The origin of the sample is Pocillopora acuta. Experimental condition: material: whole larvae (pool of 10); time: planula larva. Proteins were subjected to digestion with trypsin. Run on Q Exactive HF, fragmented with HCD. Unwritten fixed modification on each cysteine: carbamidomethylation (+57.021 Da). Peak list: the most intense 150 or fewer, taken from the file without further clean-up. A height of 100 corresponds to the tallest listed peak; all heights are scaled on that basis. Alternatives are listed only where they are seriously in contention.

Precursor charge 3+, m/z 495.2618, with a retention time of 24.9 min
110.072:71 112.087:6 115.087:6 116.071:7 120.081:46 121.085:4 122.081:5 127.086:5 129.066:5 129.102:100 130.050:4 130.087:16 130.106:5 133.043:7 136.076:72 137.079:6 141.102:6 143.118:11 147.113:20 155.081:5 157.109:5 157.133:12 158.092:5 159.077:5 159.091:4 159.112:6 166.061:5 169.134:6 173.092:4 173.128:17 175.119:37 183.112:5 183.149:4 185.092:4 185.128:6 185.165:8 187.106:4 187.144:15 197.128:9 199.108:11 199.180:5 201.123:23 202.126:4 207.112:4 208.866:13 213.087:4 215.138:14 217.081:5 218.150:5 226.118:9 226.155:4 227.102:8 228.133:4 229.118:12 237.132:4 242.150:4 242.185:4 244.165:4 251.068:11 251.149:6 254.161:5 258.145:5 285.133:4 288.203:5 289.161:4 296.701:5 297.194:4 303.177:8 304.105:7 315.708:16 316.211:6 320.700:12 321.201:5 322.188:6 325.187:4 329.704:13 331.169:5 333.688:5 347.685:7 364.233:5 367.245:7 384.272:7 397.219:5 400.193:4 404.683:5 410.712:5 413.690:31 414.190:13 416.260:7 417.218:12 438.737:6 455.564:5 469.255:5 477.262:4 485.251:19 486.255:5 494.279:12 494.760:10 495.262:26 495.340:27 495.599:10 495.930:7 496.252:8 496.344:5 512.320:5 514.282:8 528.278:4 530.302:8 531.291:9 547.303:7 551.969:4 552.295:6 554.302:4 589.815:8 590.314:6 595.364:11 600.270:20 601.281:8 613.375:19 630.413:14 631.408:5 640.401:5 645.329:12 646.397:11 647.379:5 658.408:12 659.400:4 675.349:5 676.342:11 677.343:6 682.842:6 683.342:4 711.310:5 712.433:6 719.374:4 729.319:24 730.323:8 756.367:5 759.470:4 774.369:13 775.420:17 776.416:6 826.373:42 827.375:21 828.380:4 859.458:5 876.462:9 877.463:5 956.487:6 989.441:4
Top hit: RPLKYPEDYFR 99%
Modifications: none
Chemical formula: C70H102N18O18
Calculated monoisotopic mass: 1482.7619 Da
Stretches of unproven order: R1-P2, E7-D8
Identified fragments: 175.119 [y_1] | 322.188 [y_2] | 485.251 [y_3] | 729.319 [y_5] | 826.373 [y_6] | 413.690 [y_6^2] | 989.441 [y_7] | 254.161 [b_2] | 367.245 [b_3] | 658.408 [b_5] | 329.704 [b_5^2] | 157.109 [y_1-18] | 158.092 [y_1-17] | 711.310 [y_5-18] | 404.683 [y_6-18^2] | 237.132 [b_2-17] | 320.700 [b_5-18^2] | 630.413 [a_5] | 495.262 [precursor^3] | 112.087 [R-17 immonium] | 120.081 [F immonium] | 136.076 [Y immonium] | 121.085 [F immonium isotope] | 137.079 [Y immonium isotope] | 321.201 [b_5-18^2 isotope] | 414.190 [y_6^2 isotope] | 486.255 [y_3 isotope] | 495.599 [precursor^3 isotope] | 495.930 [precursor^3 2nd isotope] | 730.323 [y_5 isotope] | 827.375 [y_6 isotope] | 828.380 [y_6 2nd isotope]